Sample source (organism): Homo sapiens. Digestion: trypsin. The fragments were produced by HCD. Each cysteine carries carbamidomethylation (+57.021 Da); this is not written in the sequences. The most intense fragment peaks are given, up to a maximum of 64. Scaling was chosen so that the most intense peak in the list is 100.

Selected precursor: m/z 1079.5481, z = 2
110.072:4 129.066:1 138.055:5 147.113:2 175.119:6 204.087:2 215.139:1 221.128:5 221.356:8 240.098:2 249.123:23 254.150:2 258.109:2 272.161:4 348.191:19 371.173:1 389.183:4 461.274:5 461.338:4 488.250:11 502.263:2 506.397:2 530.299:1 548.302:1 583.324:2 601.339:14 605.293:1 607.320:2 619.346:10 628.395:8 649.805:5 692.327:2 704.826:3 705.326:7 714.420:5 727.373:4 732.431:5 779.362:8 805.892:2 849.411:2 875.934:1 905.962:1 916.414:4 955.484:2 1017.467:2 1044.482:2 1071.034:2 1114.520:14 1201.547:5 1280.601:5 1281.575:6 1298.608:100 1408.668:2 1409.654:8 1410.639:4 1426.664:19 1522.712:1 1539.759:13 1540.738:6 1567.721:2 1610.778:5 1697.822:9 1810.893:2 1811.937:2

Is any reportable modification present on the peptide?
No modifications to list.

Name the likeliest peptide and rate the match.
TFVLSALQPSPTHSSSNTQR - 99%

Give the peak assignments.
110.072 (imm(H)); 175.119 (y1); 221.128 (a2); 249.123 (b2); 254.150 (int LSA-H2O); 272.161 (int LSA); 348.191 (b3); 461.274 (b4); 530.299 (b5-H2O); 548.302 (b5); 601.339 (b6-H2O); 605.293 (y5); 619.346 (b6); 649.805 (y12²⁺); 692.327 (y6); 704.826 (y13-H2O²⁺); 705.326 (y13-NH3²⁺); 714.420 (b7-H2O); 732.431 (b7); 779.362 (y7); 805.892 (y15²⁺); 849.411 (y16²⁺); 905.962 (y17²⁺); 916.414 (y8); 955.484 (y18²⁺); 1017.467 (y9); 1071.034 (prec-NH3²⁺); 1114.520 (y10); 1201.547 (y11); 1280.601 (y12-H2O); 1281.575 (y12-NH3); 1298.608 (y12); 1408.668 (y13-H2O); 1409.654 (y13-NH3); 1426.664 (y13); 1522.712 (y14-NH3); 1539.759 (y14); 1610.778 (y15); 1697.822 (y16); 1810.893 (y17)

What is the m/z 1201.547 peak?
Ion: y11. m/z: 1201.547. Corresponds to the last 11 residues (SPTHSSSNTQR), charge 1+.

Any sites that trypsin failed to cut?
Zero.